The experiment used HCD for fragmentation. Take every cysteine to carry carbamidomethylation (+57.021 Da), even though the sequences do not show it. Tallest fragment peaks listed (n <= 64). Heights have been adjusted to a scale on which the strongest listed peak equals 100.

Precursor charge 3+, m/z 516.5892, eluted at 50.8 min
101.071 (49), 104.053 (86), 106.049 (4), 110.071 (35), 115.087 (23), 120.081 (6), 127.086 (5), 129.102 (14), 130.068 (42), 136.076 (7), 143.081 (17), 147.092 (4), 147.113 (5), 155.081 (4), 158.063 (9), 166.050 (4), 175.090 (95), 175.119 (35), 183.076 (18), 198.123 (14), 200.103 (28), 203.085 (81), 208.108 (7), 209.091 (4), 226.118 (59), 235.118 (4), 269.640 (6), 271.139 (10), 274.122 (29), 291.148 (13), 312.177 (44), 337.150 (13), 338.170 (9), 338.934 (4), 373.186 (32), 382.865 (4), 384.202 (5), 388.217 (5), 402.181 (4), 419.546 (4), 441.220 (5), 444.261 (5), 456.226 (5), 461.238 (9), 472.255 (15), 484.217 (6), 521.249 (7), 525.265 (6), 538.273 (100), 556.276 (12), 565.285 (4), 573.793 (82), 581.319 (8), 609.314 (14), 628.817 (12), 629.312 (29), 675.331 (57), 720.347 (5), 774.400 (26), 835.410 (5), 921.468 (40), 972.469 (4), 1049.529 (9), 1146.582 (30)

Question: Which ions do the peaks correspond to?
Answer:
m/z 538.273: y4+
m/z 175.090: a2+
m/z 104.053: M immonium
m/z 573.793: y9++
m/z 203.085: b2+
m/z 226.118: internal QP
m/z 675.331: y5+
m/z 101.071: Q immonium
m/z 312.177: y2+
m/z 921.468: y7+
m/z 175.119: y1+
m/z 110.071: H immonium
m/z 373.186: internal PQF
m/z 1146.582: y9+
m/z 274.122: b3+
m/z 629.312: y10-NH3++
m/z 200.103: internal AQ
m/z 774.400: y6+
m/z 115.087: internal AA-CO
m/z 143.081: internal AA
m/z 472.255: internal PQFV
m/z 609.314: internal PQFVH
m/z 198.123: internal QP-CO
m/z 628.817: y10-H2O++
m/z 271.139: internal AAQ
m/z 338.170: y5++
m/z 461.238: y7++
m/z 1049.529: y8+
m/z 521.249: y4-NH3+
m/z 120.081: F immonium
m/z 525.265: y8++
m/z 269.640: y4++
m/z 384.202: internal FVH
m/z 441.220: y3+
m/z 402.181: b4+
m/z 565.285: y9-NH3++
m/z 235.118: internal HP

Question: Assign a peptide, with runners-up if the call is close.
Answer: MAAQPQFVHPEHR
Probability correct: 99%
Alternatives: -